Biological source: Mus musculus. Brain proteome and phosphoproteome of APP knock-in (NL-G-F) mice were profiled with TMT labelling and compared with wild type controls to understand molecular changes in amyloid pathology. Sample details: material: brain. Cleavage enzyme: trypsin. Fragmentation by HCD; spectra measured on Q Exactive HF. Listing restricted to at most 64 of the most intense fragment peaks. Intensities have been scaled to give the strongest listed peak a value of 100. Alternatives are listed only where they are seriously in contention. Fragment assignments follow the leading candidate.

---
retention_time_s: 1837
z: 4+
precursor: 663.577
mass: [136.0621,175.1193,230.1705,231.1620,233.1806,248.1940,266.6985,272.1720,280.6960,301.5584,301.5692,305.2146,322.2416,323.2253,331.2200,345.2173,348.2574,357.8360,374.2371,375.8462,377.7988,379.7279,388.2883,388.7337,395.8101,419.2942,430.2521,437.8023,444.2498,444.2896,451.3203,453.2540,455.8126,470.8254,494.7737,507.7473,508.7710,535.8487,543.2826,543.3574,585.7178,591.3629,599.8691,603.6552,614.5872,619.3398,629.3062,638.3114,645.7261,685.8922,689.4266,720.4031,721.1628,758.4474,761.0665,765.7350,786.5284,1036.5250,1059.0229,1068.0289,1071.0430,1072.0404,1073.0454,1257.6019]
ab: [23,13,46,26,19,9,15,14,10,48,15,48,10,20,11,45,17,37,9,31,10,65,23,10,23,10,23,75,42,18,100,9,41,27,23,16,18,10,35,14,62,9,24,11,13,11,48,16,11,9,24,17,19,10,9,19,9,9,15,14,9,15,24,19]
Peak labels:
451.3203	y_1 +K(tmtpro)
470.8254	y_3++ +GK(tmtpro)
599.8691	y_5++ +EE
685.8922	y_7++ +GD
231.1620	b_1++ +(tmtpro)-R
280.6960	b_2++ +V
689.4266	b_3 +E
345.2173	b_3++
720.4031	y_8-H3PO4++
543.3574	b_2-NH3
758.4474	b_4-H3PO4
379.7279	b_4-H3PO4++
444.2498	b_5-H3PO4++
508.7710	b_6-H3PO4++
305.2146	intact tag
Top hit: (tmtpro)-RVES(ph)EES(ph)GDEEGK(tmtpro)K(tmtpro)
Estimated probability: 0.99
Alternative assignments: none found
Molecular formula: C86[13C]21H180N22[15N]6O44P2
Calculated monoisotopic mass: 2650.2710 Da
Intensity explained: 32%
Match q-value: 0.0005
Protein match: Protein phosphatase 1 regulatory subunit 7 (Ppp1r7, Q3UM45)
Taxon: Mus musculus
Residues whose order the peaks leave open: S4-S7, G8-D9, G12-K13